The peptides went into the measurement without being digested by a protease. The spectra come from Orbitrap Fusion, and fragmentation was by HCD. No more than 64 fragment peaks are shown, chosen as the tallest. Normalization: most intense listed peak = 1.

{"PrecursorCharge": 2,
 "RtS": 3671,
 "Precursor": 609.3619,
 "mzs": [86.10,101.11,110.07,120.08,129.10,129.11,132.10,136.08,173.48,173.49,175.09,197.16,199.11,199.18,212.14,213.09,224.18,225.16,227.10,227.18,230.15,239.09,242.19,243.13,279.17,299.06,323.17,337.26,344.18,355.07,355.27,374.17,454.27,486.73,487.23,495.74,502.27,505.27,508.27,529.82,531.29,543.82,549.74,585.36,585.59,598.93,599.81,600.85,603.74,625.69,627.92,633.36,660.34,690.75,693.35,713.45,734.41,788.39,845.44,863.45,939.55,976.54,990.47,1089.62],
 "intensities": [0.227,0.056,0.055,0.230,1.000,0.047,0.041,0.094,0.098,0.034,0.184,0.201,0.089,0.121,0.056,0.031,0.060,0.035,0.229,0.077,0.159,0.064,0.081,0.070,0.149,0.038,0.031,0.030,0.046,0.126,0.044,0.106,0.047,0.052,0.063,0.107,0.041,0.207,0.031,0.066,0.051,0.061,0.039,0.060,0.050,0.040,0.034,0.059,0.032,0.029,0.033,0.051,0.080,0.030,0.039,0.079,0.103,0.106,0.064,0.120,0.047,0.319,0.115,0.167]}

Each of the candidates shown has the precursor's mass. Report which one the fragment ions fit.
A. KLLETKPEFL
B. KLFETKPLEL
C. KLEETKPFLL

It is A, KLLETKPEFL.

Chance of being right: 0.99
Fragment ions: imm. L/I 86.10, a1+ 101.11, imm. F 120.08, y1+ 132.10, b2-H2O+ 224.18, b2-NH3+ 225.16, b2+ 242.19, y2+ 279.17, b3-H2O+ 337.26, int(LET) 344.18, b3+ 355.27, int(PEF) 374.17, int(KPEF) 502.27, y4+ 505.27, b9++ 543.82, b5+ 585.36, precursor-NH3++ 600.85, y5+ 633.36, b6+ 713.45, y6+ 734.41, y7-H2O+ 845.44, y7+ 863.45, b8+ 939.55, y8+ 976.54, y9+ 1089.62